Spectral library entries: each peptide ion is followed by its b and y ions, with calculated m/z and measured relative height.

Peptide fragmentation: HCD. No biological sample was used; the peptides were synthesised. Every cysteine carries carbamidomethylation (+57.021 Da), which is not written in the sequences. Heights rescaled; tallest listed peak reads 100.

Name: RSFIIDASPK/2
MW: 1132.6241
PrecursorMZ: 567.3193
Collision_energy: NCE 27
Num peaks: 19
147.113 7 y1
244.166 100 y2
309.192 1 b5++
331.198 11 y3
366.706 2 b6++
372.219 1 y7++
391.209 1 b3
402.235 74 y4
445.740 2 b8++
494.267 1 b9++
504.293 5 b4
517.262 4 y5
617.377 8 b5
630.346 3 y6
732.404 96 b6
743.430 1 y7
803.441 14 b7
890.473 70 b8
977.530 4 y9

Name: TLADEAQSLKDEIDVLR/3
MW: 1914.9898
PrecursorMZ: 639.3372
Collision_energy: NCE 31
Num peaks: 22
175.119 3 y1
215.139 24 b2
286.176 2 b3
288.203 1 y2
387.271 5 y3
401.203 1 b4
494.277 1 y8++
502.298 3 y4
550.819 1 y9++
594.335 2 y10++
615.382 2 y5
658.364 4 y11++
693.883 9 y12++
744.425 3 y6
758.404 11 y13++
815.918 19 y14++
851.436 100 y15++
859.452 6 y7
907.978 4 y16++
987.547 4 y8
1100.631 2 y9
1187.663 4 y10

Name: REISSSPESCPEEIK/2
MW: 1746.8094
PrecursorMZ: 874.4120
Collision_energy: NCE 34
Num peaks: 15
147.113 47 y1
260.197 54 y2
389.239 16 y3
399.235 8 b3
486.267 7 b4
615.335 53 y5
660.331 58 b6
775.365 9 y6
862.398 10 y7
886.427 48 b8
973.458 40 b9
1088.493 22 y9
1133.489 100 b10
1359.584 28 b12
1488.627 52 b13

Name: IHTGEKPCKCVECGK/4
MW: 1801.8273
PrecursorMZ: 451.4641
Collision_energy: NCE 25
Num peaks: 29
147.113 1 y1
204.134 1 y2
251.150 25 b2
333.682 1 b6++
352.198 3 b3
364.165 4 y3
376.657 3 y6++
379.833 9 y9+++
404.527 1 b10+++
437.550 1 b11+++
440.704 2 y7++
465.546 1 y11+++
484.553 10 y12+++
493.208 6 y4
518.235 100 y13+++
520.720 2 y8++
526.271 2 b9++
533.907 2 b13+++
538.262 4 b5
552.915 4 b14+++
563.922 31 y14+++
569.246 19 y9++
592.276 3 y5
633.294 2 y10++
666.357 2 b6
697.815 1 y11++
726.326 4 y12++
752.307 2 y6
776.849 1 y13++

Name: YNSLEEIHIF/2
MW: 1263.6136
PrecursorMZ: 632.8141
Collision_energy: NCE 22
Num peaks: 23
166.086 6 y1
278.114 100 b2
279.170 9 y2
365.146 29 b3
394.203 1 y6++
416.229 30 y3
450.745 1 y7++
478.230 7 b4
493.733 8 b8++
494.261 5 y8++
529.313 16 y4
550.275 15 b9++
551.282 8 y9++
607.272 7 b5
658.356 29 y5
736.315 4 b6
787.398 60 y6
849.399 4 b7
900.483 25 y7
986.458 7 b8
987.515 85 y8
1099.542 2 b9
1101.557 13 y9

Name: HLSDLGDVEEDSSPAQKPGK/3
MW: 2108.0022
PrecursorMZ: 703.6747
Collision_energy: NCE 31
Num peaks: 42
147.113 11 y1
204.134 11 y2
251.150 48 b2
301.187 69 y3
312.161 4 b6++
338.182 5 b3
363.219 62 y7++
369.674 9 b7++
406.735 17 y8++
419.209 15 b8++
429.282 27 y4
450.251 9 y9++
453.209 18 b4
483.730 10 b9++
507.764 6 y10++
548.251 5 b10++
557.341 7 y5
566.293 21 b5
572.286 12 y11++
605.765 3 b11++
623.315 13 b6
628.378 11 y6
636.807 6 y12++
649.281 5 b12++
686.341 14 y13++
725.430 99 y7
738.342 100 b7
772.365 3 y15++
812.462 21 y8
828.907 6 y16++
837.410 63 b8
899.495 19 y9
929.937 16 y18++
966.453 34 b9
986.479 4 y19++
1014.521 20 y10
1095.495 9 b10
1143.564 15 y11
1210.522 12 b11
1272.607 10 y12
1297.554 4 b12
1384.586 9 b13

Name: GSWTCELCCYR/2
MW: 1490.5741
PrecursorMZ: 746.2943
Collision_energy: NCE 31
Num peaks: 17
145.061 2 b2
175.119 13 y1
331.140 5 b3
338.182 11 y2
432.188 8 b4
498.213 27 y3
530.704 6 y7++
581.228 4 y8++
592.218 2 b5
658.244 66 y4
674.268 3 y9++
721.261 1 b6
771.328 55 y5
900.370 57 y6
1060.401 100 y7
1161.449 81 y8
1347.528 3 y9

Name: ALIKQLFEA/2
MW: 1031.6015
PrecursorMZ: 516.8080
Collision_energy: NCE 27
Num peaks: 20
185.128 48 b2
219.098 23 y2
277.687 1 b5++
298.213 8 b3
334.229 6 b6++
366.166 13 y3
407.763 10 b7++
424.747 5 y7++
426.307 3 b4
472.284 12 b8++
479.250 1 y4
481.289 2 y8++
554.366 15 b5
607.309 4 y5
667.450 100 b6
735.404 33 y6
814.519 80 b7
848.488 51 y7
943.561 15 b8
961.572 1 y8

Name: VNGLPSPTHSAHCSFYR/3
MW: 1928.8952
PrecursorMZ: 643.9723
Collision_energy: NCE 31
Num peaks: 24
136.074 7 Imm-Y
175.119 20 y1
214.119 14 b2
243.129 2 y3++
271.140 54 b3
384.224 4 b4
531.272 13 b11++
582.754 15 y9++
599.802 2 b12++
633.278 7 y10++
681.804 69 y11++
725.320 25 y12++
732.313 6 y5
773.846 100 y13++
858.899 14 y15++
869.372 10 y6
915.921 6 y16++
940.409 10 y7
990.500 4 b10
1027.441 16 y8
1061.537 13 b11
1164.500 8 y9
1265.548 4 y10
1362.601 5 y11